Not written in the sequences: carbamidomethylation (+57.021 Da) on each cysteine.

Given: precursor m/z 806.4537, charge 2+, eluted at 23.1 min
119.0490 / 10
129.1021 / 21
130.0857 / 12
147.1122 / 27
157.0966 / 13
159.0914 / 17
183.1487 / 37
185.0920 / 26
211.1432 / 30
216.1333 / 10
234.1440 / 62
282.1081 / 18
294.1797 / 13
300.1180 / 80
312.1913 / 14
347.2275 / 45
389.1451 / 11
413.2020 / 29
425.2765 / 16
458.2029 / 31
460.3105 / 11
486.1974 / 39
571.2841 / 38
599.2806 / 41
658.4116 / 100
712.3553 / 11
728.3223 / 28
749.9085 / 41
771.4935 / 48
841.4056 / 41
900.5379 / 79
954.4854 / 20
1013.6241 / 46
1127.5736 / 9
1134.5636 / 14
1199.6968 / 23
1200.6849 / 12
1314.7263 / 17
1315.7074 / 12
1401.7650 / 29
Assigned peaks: 147.1122: y1, 234.1440: y2, 347.2275: y3, 460.3105: y4, 658.4116: y6, 771.4935: y7, 900.5379: y8, 1013.6241: y9, 1199.6968: y10, 1314.7263: y11, 1401.7650: y12, 749.9085: y13^2+, 211.1432: b2, 413.2020: b4, 599.2806: b5, 841.4056: b7, 954.4854: b8, 129.1021: y1-H2O, 130.0857: y1-NH3, 216.1333: y2-H2O, 183.1487: a2, 571.2841: a5, 157.0966: internal-PS-CO, 185.0920: internal-PS, 282.1081: internal-PSD-H2O, 294.1797: internal-LPT-H2O, 300.1180: internal-PSD, 312.1913: internal-LPT, 389.1451: internal-SDW, 425.2765: internal-LPTI, 486.1974: internal-PSDW, 728.3223: internal-PSDWLE, 159.0914: Imm-W
Plausible peptides: {"IPSDWLELPTILSK": "99%"}
PTMs: none; Molecular formula: C76H122N16O22; Calculated mass: 1610.8920 Da; Error: +0.6 ppm; Intensity explained: 92%; Cleavages seen: 12 of 13; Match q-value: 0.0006; Protein's organism: Dictyostelium discoideum; Order not shown by the fragments: P9-T10

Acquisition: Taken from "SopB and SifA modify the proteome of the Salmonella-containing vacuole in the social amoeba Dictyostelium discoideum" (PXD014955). The study covers Dictyostelium discoideum and Salmonella enterica subsp. enterica serovar Typhimurium str. 14028S. Conditions of this sample: fraction: gel slice 2. Enzymatic digestion was performed using trypsin. Which instrument and fragmentation? Q Exactive and HCD.